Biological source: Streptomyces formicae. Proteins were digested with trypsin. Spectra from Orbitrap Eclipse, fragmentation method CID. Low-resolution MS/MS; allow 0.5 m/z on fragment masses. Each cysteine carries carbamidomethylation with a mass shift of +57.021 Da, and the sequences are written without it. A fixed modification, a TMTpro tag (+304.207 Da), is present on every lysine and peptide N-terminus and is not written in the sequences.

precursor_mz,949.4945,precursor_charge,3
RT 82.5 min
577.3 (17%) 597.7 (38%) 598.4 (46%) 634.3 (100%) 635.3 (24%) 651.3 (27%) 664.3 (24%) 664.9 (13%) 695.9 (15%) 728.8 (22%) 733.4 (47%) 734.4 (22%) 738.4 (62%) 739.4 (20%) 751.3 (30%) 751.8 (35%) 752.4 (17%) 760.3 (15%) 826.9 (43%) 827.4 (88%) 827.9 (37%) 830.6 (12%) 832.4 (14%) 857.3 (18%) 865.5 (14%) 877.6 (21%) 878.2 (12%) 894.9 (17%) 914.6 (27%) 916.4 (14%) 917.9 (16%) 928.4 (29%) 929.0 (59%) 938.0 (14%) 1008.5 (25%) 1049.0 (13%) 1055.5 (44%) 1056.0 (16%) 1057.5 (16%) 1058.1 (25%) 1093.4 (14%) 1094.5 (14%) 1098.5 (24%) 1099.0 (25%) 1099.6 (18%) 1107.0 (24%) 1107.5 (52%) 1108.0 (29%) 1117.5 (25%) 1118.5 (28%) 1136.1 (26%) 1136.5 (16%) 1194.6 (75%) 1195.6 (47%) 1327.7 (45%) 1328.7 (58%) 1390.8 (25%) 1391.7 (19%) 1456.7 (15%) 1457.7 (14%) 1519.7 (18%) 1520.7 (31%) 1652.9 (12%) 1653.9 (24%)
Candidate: STSASPSGNTPVEPIGDIVVGSVTDR (highly likely, 90%)
Modified residues: only the fixed ones
Formula: C114[13C]7H201N31[15N]2O45
Mass error: -0.5 ppm
Explained intensity: 56%
Cleavages seen: 11 of 25
Measured neutral mass: 2845.462 Da
Explained peaks: y5+ at 577.3 | y6+ +G at 634.3 | y7+ +V at 733.4 | y8+ +V at 832.4 | y11+ +GDI at 1117.5 | y13+ +PI at 1327.7 | y13++ at 664.3 | y14+ +E at 1456.7 | y14++ at 728.8 | y16+ +PV at 1652.9 | y16++ at 827.4 | y17++ +T at 877.6 | y21++ at 1055.5 | y22++ +S at 1099.0 | b4+ at 651.3 | b5+ +S at 738.4 | b9+ at 1093.4 | b10+ +T at 1194.6 | b12+ +PV at 1390.8 | b13+ +E at 1519.7 | b13++ at 760.3 | b15++ +PI at 865.5 | b19++ at 1057.5 | b20++ +V at 1107.5 | b21++ +G at 1136.1 | b13-H2O++ at 751.3 | y6+ iso1 at 635.3 | y7+ iso1 at 734.4 | b5+ iso1 at 739.4 | b10+ iso1 at 1195.6 | b12+ iso1 at 1391.7 | y14+ iso1 at 1457.7